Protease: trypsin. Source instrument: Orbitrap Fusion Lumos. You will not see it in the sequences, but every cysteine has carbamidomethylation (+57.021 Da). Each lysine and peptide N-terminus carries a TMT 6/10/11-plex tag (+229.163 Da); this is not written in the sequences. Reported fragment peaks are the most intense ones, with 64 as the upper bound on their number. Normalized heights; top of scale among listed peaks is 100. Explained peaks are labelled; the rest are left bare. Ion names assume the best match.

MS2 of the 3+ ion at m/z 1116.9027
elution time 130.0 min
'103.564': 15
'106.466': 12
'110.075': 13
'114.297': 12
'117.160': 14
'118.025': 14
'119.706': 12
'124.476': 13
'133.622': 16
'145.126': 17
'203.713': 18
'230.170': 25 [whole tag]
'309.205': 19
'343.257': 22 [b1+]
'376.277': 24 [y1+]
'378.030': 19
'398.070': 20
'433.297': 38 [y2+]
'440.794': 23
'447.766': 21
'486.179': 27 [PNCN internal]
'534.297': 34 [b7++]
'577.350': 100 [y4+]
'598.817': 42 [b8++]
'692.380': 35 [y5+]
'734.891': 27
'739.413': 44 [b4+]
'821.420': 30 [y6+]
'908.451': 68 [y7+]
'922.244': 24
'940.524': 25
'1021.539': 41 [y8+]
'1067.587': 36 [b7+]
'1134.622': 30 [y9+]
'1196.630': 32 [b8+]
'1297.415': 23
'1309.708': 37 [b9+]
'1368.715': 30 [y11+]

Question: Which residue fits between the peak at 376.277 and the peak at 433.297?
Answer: The observed gap, 57.020, agrees with the residue mass of glycine (G), 57.021.

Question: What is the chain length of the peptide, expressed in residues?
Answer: Residue count: 26.

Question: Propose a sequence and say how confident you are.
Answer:
1) IMHQTVQELSPNCNVSFLLSEDGSGK (99%)

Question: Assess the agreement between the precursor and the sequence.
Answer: Taking 1116.9038 as the calculated m/z, the error equals -1.0 ppm.

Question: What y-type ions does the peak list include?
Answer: y1, y2, y4, y5, y6, y7, y8, y9 and y11.